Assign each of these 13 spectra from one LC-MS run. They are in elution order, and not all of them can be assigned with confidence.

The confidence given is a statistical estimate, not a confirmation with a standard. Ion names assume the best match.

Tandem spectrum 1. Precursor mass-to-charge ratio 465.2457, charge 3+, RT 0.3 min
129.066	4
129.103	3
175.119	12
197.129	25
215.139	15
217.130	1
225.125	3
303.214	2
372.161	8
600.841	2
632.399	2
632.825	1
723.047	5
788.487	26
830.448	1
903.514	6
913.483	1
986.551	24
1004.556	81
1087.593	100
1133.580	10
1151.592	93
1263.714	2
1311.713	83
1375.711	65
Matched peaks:
175.119  y1 +R
303.214  y2 +K
788.487  y7
903.514  y8 +D
1004.556  y9 +T
1151.592  y10 +M[Oxidation]
986.551  y9-H2O
1087.593  y10-CH4SO
1133.580  y10-H2O
225.125  b2-H2O
372.161  b3-H2O
215.139  a2
Proposed peptide: EIM[Oxidation]TDRGSGKKR (0.99)
Molecular formula: C55H100N20O20S
Error: +0.7 ppm

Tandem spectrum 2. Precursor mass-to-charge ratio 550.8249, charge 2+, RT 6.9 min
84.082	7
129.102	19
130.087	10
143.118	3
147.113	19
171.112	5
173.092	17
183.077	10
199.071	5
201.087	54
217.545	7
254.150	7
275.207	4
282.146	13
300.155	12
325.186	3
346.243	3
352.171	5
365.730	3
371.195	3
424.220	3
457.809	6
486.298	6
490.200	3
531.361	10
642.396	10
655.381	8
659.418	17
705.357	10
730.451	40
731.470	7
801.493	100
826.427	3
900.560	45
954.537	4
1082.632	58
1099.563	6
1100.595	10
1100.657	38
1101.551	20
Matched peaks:
147.113  y1 +K
275.207  y2 +K
346.243  y3 +A
531.361  y5 +GK
659.418  y6 +Q
730.451  y7 +A
365.730  y7(2+)
801.493  y8 +A
900.560  y9 +V
486.298  y10(2+) +A
201.087  b2 +EA
300.155  b3 +V
371.195  b4 +A
826.427  b9
954.537  b10 +K
129.102  y1-H2O
130.087  y1-NH3
642.396  y6-NH3
183.077  b2-H2O
282.146  b3-H2O
424.220  b5-H2O
173.092  a2
143.118  internal AV-CO
171.112  internal AV
84.082  K-NH3 immonium
Proposed peptide: EAVAAQGKAKK (0.99)
Molecular formula: C47H85N15O15
Error: +0.3 ppm

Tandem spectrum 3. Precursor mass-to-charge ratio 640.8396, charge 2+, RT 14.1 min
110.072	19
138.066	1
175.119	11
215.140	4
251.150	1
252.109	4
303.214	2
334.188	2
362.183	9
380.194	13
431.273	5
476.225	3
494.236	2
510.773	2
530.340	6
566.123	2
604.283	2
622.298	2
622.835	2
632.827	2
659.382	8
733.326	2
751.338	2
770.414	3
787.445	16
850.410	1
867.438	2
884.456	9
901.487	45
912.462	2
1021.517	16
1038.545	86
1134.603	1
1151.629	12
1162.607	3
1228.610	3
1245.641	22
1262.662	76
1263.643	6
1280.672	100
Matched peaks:
175.119  y1 +R
303.214  y2 +K
431.273  y3 +Q
530.340  y4 +V
659.382  y5 +E
787.445  y6 +Q
901.487  y7 +N
1038.545  y8 +H
1151.629  y9 +L
380.194  b3 +ELH
494.236  b4 +N
622.298  b5 +Q
751.338  b6 +E
850.410  b7 +V
770.414  y6-NH3
884.456  y7-NH3
1021.517  y8-NH3
510.773  y8-H2O(2+)
1134.603  y9-NH3
362.183  b3-H2O
476.225  b4-H2O
604.283  b5-H2O
733.326  b6-H2O
215.140  a2
1280.672  p
251.150  internal LH
252.109  internal HN
110.072  H immonium
Proposed peptide: ELHNQEVQKR (0.99)
Molecular formula: C53H89N19O18
Error: +1.1 ppm
From protein: Non-POU domain-containing octamer-binding protein (NONO, Q15233)
Residues: 328-337

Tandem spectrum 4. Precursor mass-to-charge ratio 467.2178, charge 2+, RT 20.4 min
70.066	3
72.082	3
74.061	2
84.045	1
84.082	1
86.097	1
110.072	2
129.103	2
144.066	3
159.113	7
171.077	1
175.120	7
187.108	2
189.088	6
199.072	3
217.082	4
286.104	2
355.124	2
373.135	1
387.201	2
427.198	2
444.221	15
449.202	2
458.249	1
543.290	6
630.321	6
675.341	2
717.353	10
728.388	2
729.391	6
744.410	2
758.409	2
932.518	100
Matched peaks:
175.120  y1 +R
387.201  y3 +PD
444.221  y4 +G
543.290  y5 +V
630.321  y6 +S
717.353  y7 +S
217.082  b2 +DT
427.198  y4-NH3
199.072  b2-H2O
286.104  b3-H2O
373.135  b4-H2O
189.088  a2
70.066  P immonium
72.082  V immonium
74.061  T immonium
Proposed peptide: DTSSVGPDR (0.98)
Molecular formula: C36H60N12O17
Error: +1.2 ppm

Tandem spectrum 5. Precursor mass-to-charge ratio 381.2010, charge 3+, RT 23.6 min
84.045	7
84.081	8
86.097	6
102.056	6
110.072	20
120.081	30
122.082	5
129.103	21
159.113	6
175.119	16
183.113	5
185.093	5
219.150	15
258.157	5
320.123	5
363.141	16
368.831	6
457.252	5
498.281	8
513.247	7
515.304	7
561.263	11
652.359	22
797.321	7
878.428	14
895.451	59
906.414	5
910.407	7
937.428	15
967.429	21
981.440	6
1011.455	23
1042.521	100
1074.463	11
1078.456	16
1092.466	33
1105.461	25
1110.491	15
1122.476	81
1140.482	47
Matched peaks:
175.119  y1 +R
515.304  y4 +PSR
258.157  y4(2+)
652.359  y5 +H
895.451  y7 +NE
1042.521  y8 +F
498.281  y4-NH3
878.428  y7-NH3
513.247  y8-NH3(2+)
219.150  a2
185.093  internal PS
84.045  E-H2O immonium
102.056  E immonium
110.072  H immonium
120.081  F immonium
Proposed peptide: VFNEHPSRR (0.90)
Molecular formula: C49H76N18O14
Error: +2.0 ppm
From protein: LIX1-like protein (LIX1L, Q8IVB5)
Residues: 173-181

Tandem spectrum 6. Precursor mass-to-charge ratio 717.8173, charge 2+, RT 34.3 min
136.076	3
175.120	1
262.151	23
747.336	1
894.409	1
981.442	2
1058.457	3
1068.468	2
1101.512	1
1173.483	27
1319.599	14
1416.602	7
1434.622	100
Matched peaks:
175.120  y1 +R
262.151  y2 +S
1319.599  y12
1058.457  b10
1173.483  b11 +D
747.336  y7-NH3
894.409  y8-NH3
981.442  y9-NH3
1068.468  y10-NH3
1434.622  p
136.076  Y immonium
Proposed peptide: DAYSSFGSRSDSR (0.90)
Molecular formula: C58H87N19O24
Error: +2.0 ppm
From protein: ATP-dependent RNA helicase DDX3X (DDX3X, O00571)
Residues: 67-79

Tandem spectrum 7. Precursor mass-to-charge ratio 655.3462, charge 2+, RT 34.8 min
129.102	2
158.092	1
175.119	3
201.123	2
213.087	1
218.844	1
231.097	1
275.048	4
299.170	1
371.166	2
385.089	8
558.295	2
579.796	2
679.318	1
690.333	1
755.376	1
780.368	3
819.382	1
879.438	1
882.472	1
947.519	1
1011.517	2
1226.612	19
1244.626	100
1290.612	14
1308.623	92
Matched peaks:
882.472  y7
1011.517  y8 +E
299.170  b3 +NAI
129.102  y1-H2O
947.519  y8-CH4SO
158.092  a2
Proposed peptide: NAIETM[Oxidation]PYVKK (0.60)

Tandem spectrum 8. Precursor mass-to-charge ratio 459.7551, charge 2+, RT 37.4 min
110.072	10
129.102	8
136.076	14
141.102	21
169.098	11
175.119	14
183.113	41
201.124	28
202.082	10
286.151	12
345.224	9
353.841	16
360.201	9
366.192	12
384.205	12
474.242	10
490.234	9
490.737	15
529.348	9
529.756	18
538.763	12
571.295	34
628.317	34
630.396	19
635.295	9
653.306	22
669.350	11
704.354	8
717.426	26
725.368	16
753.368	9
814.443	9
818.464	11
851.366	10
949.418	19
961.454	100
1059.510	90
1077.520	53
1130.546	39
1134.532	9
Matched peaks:
175.119  y1 +R
345.224  y3 +GI
529.348  y5 +AI
630.396  y6 +T
717.426  y7 +S
202.082  b2 +NS
Proposed peptide: NSSTAIGIR (0.90)
Molecular formula: C37H67N13O14
Error: +2.8 ppm
From protein: Proteasome subunit alpha type-3 (PSMA3, P25788)
Residues: 33-41

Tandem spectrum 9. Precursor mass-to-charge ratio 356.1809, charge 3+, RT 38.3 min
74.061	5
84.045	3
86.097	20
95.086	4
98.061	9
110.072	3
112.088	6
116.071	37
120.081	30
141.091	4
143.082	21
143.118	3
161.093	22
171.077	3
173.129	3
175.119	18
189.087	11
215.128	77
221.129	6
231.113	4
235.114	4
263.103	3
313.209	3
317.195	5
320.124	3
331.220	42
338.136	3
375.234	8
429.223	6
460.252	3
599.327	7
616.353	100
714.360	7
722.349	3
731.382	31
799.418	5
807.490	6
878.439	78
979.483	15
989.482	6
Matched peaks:
175.119  y1 +R
331.220  y2 +R
616.353  y5 +GLD
731.382  y6 +D
878.439  y7 +F
979.483  y8 +T
189.087  b2 +ST
313.209  y2-H2O
429.223  y3-NH3
599.327  y5-NH3
714.360  y6-NH3
171.077  b2-H2O
161.093  a2
263.103  internal FD
320.124  internal FDG
74.061  T immonium
86.097  L/I immonium
112.088  R-NH3 immonium
120.081  F immonium
Proposed peptide: STFDGLDRR (0.99)
Molecular formula: C44H71N15O16
Error: +0.5 ppm
From protein: Low-density lipoprotein receptor-related protein 2 (LRP2, P98164)
Residues: 897-905

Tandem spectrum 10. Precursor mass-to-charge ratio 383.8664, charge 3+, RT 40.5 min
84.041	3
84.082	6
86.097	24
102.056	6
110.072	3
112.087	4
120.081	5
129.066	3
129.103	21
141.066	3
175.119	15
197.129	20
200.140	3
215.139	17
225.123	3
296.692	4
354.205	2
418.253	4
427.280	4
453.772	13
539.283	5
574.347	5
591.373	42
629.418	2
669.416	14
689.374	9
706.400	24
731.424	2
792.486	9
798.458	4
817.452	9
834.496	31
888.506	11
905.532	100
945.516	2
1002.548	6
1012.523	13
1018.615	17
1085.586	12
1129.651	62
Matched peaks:
175.119  y1 +R
669.416  y5
798.458  y6 +E
1002.548  y8 +GF
427.280  y3-NH3
141.066  b2-CH4SO
86.097  L/I immonium
102.056  E immonium
112.087  R-NH3 immonium
120.081  F immonium
Proposed peptide: M[Oxidation]GFEPQIRR (0.90)
Molecular formula: C49H80N16O14S
Error: +1.1 ppm

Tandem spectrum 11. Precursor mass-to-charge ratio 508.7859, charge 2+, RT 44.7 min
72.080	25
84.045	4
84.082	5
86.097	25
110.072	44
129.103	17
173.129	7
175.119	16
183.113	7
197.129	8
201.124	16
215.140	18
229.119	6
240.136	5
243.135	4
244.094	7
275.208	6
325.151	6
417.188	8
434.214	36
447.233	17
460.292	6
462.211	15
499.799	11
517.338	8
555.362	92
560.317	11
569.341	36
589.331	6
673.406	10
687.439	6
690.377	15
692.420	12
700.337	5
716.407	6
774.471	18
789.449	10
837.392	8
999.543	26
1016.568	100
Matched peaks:
175.119  y1 +R
555.362  y5
692.420  y6 +H
325.151  b3 +[Gln->pyro-Glu]-QVN
462.211  b4 +H
84.045  a1
183.113  a2
434.214  a4
1016.568  p
72.080  V immonium
86.097  L/I immonium
110.072  H immonium
Proposed peptide: [Gln->pyro-Glu]-QVNHPAVLR (0.90)
Molecular formula: C45H73N15O12
Error: +0.9 ppm
From protein: Deoxyribose-phosphate aldolase (DERA, Q9Y315)
Residues: 19-27

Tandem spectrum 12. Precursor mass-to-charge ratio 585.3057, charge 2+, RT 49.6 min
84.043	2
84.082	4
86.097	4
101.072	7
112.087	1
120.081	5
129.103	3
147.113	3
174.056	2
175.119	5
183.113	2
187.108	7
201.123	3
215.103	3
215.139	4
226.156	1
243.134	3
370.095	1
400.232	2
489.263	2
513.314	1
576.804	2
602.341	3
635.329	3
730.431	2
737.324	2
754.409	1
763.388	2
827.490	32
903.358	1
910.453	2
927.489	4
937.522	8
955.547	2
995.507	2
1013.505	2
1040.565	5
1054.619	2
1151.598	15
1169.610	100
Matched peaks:
175.119  y1 +R
927.489  y7
1040.565  y8 +L
243.134  b2 +EL
995.507  b8
635.329  y5-NH3
763.388  y6-NH3
910.453  y7-NH3
215.139  a2
576.804  p-NH3(2+)
1169.610  p
86.097  L/I immonium
101.072  Q immonium
112.087  R-NH3 immonium
120.081  F immonium
Proposed peptide: ELFQSSFRR (0.55)

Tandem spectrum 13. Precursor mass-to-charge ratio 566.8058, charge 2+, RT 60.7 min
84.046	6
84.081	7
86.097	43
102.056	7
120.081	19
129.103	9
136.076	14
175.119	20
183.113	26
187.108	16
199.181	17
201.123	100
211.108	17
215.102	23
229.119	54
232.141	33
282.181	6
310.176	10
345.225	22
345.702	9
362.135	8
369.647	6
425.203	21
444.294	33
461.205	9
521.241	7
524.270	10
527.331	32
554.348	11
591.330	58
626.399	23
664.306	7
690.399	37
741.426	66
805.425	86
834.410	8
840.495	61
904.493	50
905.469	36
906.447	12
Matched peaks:
175.119  y1 +R
232.141  y2 +G
345.225  y3 +I
444.294  y4 +V
591.330  y5 +M[Oxidation]
690.399  y6 +V
345.702  y6(2+)
805.425  y7 +D
904.493  y8 +V
229.119  b2 +EV
527.331  y5-CH4SO
626.399  y6-CH4SO
741.426  y7-CH4SO
840.495  y8-CH4SO
211.108  b2-H2O
310.176  b3-H2O
425.203  b4-H2O
524.270  b5-H2O
102.056  a1
201.123  a2
187.108  internal VD-CO
215.102  internal VD
362.135  internal DVM[Oxidation]
461.205  internal VDVM[Oxidation]
84.046  E-H2O immonium
86.097  L/I immonium
Proposed peptide: EVVDVM[Oxidation]VIGR (0.99)
Molecular formula: C48H85N13O16S
Error: +1.1 ppm
From protein: Gephyrin (GPHN, Q9NQX3)
Residues: 726-735

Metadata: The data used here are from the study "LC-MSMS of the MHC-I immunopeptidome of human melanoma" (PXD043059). Sample: Homo sapiens. Conditions of this sample: extract: MHC class I immunoprecipitated peptides. The peptides went into the measurement without being digested by a protease. Measurements were performed with orbitrap as the instrument.